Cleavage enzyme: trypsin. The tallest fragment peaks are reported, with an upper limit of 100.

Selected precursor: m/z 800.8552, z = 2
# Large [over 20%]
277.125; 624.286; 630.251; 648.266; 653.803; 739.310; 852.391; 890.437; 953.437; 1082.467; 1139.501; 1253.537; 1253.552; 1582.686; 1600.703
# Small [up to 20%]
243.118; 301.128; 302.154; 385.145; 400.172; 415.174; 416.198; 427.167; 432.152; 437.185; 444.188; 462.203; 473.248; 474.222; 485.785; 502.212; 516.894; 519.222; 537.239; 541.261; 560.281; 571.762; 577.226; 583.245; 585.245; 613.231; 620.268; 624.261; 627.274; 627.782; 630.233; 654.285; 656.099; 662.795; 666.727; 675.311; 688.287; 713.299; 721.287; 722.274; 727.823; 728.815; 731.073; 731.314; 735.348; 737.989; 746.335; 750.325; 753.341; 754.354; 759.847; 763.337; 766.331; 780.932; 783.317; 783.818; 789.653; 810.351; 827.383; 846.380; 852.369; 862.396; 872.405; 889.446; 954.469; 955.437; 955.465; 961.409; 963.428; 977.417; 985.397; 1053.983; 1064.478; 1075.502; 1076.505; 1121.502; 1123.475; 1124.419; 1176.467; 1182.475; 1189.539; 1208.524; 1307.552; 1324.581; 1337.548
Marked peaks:
- y4+, 537.239
- y5+ +S, 624.286
- y6+ +D, 739.310
- y7+ +L, 852.391
- y8+ +T, 953.437
- y9+ +E, 1082.467
- y10+ +G, 1139.501
- y11+ +N, 1253.537
- y11++, 627.274
- y12+ +A, 1324.581
- y12++, 662.795
- b4+, 462.203
- b5+ +G, 519.222
- b6+ +E, 648.266
- b8+ +TL, 862.396
- b9+ +D, 977.417
- y4-CH4SO+, 473.248
- y5-CH4SO+, 560.281
- y6-CH4SO+, 675.311
- y6-H2O+, 721.287
- y6-NH3+, 722.274
- y9-H2O+, 1064.478
- y10-CH4SO+, 1075.502
- y10-H2O+, 1121.502
- y11-CH4SO+, 1189.539
- y12-NH3+, 1307.552
- y12-NH3++, 654.285
- y13-NH3++, 727.823
- b4-H2O+, 444.188
- b6-H2O+, 630.251
- b7-H2O+, 731.314
- a6+, 620.268
- precursor+, 1600.703
Shortlist: {"EFANGETLDSM[Oxidation]SQR": 0.99}
PTMs: oxidation on M11 | Precursor mass error: +7.7 ppm | Explained intensity: 53% | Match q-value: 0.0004 | Precursor neutral mass: 1599.696 Da | Stretches of unproven order: E1-F2, M11-R14